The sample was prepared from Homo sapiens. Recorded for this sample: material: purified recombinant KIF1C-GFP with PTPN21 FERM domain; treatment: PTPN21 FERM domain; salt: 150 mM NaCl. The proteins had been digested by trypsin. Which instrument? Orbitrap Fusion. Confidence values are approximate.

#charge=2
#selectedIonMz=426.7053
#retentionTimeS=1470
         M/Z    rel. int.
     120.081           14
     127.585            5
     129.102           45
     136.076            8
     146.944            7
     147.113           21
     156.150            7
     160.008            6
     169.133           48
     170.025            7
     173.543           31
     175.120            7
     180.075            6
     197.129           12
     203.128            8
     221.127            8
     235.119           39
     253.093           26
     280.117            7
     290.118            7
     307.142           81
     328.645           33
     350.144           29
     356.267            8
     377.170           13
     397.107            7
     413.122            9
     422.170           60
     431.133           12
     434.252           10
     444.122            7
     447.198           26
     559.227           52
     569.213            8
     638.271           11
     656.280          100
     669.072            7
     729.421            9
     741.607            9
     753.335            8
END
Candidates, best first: {"VPPHDC(cam)K": "99%"}
Modified residues: carbamidomethylation on C6
Chemical formula: C36H57N11O11S
Precursor mass error: +0.1 ppm
Explained intensity: 77%
Annotation:
656.28  y5
307.14  y2
422.17  y3
559.23  y4
169.13  a2
129.10  y1-H2O
235.12  PH internal
328.65  y5++
350.14  PHD internal
253.09  HD internal
447.20  PPHD internal
147.11  y1
377.17  y6++
197.13  b2
638.27  y5-H2O
413.12  HDC(cam) internal
753.34  y6
280.12  y4++
290.12  y2-NH3